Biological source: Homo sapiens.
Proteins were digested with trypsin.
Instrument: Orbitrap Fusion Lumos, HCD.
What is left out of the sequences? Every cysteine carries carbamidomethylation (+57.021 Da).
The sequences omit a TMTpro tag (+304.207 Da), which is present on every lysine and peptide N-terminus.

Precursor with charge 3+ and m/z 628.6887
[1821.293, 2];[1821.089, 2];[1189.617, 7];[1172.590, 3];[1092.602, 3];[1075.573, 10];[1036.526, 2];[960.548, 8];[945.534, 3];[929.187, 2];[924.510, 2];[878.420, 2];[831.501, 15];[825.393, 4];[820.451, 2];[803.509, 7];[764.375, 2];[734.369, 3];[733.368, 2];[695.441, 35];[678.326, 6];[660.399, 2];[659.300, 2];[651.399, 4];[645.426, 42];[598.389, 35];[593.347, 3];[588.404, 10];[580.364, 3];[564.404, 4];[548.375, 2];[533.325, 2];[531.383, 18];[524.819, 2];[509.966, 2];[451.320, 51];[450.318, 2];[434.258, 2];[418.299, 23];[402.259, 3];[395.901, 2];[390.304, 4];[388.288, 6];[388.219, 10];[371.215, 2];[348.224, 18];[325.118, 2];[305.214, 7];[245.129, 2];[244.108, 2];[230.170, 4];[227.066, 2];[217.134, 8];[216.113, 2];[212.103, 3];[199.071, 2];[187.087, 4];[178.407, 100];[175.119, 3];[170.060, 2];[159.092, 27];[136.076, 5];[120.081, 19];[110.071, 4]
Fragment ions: 451.320 y1+ +K, 598.389 y2+ +F, 695.441 y3+ +P, 348.224 y3++, 924.510 y5+ +DN, 418.299 b1+ +L, 531.383 b2+ +I, 588.404 b3+ +G, 645.426 b4+ +G, 831.501 b5+ +W, 960.548 b6+ +E, 1075.573 b7+ +D, 1189.617 b8+ +N, 1036.526 y6-NH3+, 1172.590 b8-NH3+, 390.304 a1+, 803.509 a5+, 212.103 internal NP, 216.113 internal GW-CO, 217.134 internal PF-CO, 244.108 internal GW, 245.129 internal PF, 120.081 immonium F, 159.092 immonium W, 305.214 tag ion
Rank 1: LIGGWEDNPFK (prob. 99%)
PTMs: only the fixed ones | Elemental formula: C76[13C]14H136N16[15N]4O23 | Calculated monoisotopic mass: 1883.0438 Da | Mass error: +0.2 ppm | Share of listed intensity explained: 63% | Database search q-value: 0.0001 | Protein match: Fibrocystin-L (PKHD1L1, Q86WI1) | Measured neutral mass: 1883.044 Da | Order not shown by the fragments: none